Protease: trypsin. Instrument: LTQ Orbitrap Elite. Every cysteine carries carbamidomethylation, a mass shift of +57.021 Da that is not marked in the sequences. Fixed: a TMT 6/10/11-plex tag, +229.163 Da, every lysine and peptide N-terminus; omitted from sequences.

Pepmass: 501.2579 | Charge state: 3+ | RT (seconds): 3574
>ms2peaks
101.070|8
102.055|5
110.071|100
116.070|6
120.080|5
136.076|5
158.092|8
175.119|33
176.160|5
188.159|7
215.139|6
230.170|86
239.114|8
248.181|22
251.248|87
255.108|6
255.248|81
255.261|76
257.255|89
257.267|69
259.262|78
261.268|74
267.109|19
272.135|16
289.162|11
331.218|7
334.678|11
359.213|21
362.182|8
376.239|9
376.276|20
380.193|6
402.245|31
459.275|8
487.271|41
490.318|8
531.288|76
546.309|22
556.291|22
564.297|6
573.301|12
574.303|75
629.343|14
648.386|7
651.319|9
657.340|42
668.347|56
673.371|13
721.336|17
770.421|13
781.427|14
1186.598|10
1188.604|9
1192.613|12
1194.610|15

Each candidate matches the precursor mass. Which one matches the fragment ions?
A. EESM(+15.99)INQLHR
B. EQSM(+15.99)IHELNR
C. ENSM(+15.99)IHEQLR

(B)
Matched fragment ions of the b and y series: 2 for A, 11 for B and 2 for C.

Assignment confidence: 99%
Fragment ions:
- 110.07: immonium H
- 230.17: intact tag
- 531.29: y4
- 574.30: b3
- 668.35: y5
- 657.34: b4-64
- 487.27: b2
- 175.12: y1
- 402.25: y3
- 546.31: a3
- 556.29: b3-18
- 359.21: b1
- 721.34: b4
- 272.14: y2-17
- 781.43: y6
- 770.42: b5-64
- 334.68: y5(2+)
- 289.16: y2
- 651.32: y5-17
- 158.09: y1-17
- 101.07: immonium Q
- 459.28: a2
- 362.18: internal-IHE-18
- 331.22: a1
- 380.19: internal-IHE
- 102.06: immonium E